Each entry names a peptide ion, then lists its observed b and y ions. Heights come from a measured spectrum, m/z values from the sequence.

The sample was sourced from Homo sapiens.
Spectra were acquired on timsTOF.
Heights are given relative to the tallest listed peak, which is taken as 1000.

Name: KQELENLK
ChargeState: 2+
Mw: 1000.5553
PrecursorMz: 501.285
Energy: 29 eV
mzs: [745.4091,742.3730,855.4570,503.2824,873.4677,628.3301,499.2875,257.1608,616.3665,386.2034,374.2398]
intensities: [1000,859,816,811,611,541,481,476,389,357,330]
assignment: ["y6","b6","b7","y4","y7","b5","b4","b2","y5","b3","y3"]

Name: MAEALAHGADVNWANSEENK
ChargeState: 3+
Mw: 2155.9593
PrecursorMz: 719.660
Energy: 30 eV
mzs: [791.3530,595.7755,391.1867,533.7529,489.2198,516.2487,484.2188,390.1983,720.3159,977.9481,546.2413,1091.4752,587.2858,1066.4987,519.2409,977.4323,261.1557,719.3326,821.3662,967.4302,852.4033,877.9083,913.4268,1013.4667,332.1275,590.7744,683.8141,606.2729,1005.9341,403.1646,1376.6077,1551.7009,1180.5415]
intensities: [1000,582,462,458,445,438,432,392,379,372,369,365,352,339,332,326,299,299,286,286,279,252,243,243,236,236,236,193,193,186,179,163,136]
assignment: ["y7","y10++","b8++","b11++","y8++","b5","b10++","y3","y6","y18++","y9++","y9","b6","b11","y4","y8","y2","b14++","y15++","b10","b9","y16++","y17++","y19++","b3","b12++","b13++","y5","b19++","b4","y12","b15","b12"]

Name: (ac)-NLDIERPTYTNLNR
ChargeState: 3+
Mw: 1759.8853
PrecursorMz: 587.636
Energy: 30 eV
mzs: [632.3256,489.7538,746.3812,270.1448,780.3999,516.2889,802.9232,688.8677,498.2558,617.3365,978.5003,567.8044]
intensities: [1000,623,611,571,554,480,469,417,309,297,229,223]
assignment: ["y10++","y8++","y12++","b2","y6","y4","y13++","y11++","b4","y5","y8","y9++"]

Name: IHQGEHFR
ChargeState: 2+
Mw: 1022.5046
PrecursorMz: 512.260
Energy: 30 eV
mzs: [773.3689,645.3104,379.2088,251.1503,588.2889,702.3318,459.2463,565.2729,322.1874,910.4278]
intensities: [1000,747,344,287,278,206,167,155,138,113]
assignment: ["y6","y5","b3","b2","y4","b6","y3","b5","y2","y7"]

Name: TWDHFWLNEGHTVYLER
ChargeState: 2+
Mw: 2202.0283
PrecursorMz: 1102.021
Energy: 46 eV
mzs: [304.1616,1103.5480,687.2885,974.5054,580.3090,873.3679,986.4519,1330.6750,780.4250,917.4839]
intensities: [1000,966,647,555,487,420,403,395,336,294]
assignment: ["y2","y9","b5","y8","y4","b6","b7","y11","y6","y7"]

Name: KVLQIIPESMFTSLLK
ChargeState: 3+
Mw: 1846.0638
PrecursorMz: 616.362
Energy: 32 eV
mzs: [582.3973,708.4291,695.4814,926.5016,576.8021,463.7544,260.1969,469.3133,633.3441,460.3130,1055.5442,839.4695,561.3607,1152.5969,341.2547,921.5768,1008.6088]
intensities: [1000,811,680,526,481,402,381,381,378,309,309,275,265,210,165,144,100]
assignment: ["b5","y6","b6","y8","y10++","y8++","y2","b4","y11++","y4","y9","y7","y5","y10","b3","b8","b9"]

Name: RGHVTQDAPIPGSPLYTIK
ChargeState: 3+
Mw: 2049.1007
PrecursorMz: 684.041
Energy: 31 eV
mzs: [481.7438,975.5510,586.8122,488.2791,433.2174,538.2858,686.3796,865.4275,637.3920,1075.5643,615.3229,679.3635,544.8212,707.3653,794.3904,878.4982,450.2572,397.6988,1185.6877,551.3049,734.4447,593.3475,821.4767,524.3079]
intensities: [1000,869,574,562,550,510,490,490,462,430,398,366,354,307,291,287,267,255,187,179,155,131,124,92]
assignment: ["b9++","y9","b11++","y9++","b8++","b10++","y13++","b8","y5","b10","b12++","b6","y10++","b14++","b7","y8","b4","b7++","y11","b5","y6","y11++","y7","y4"]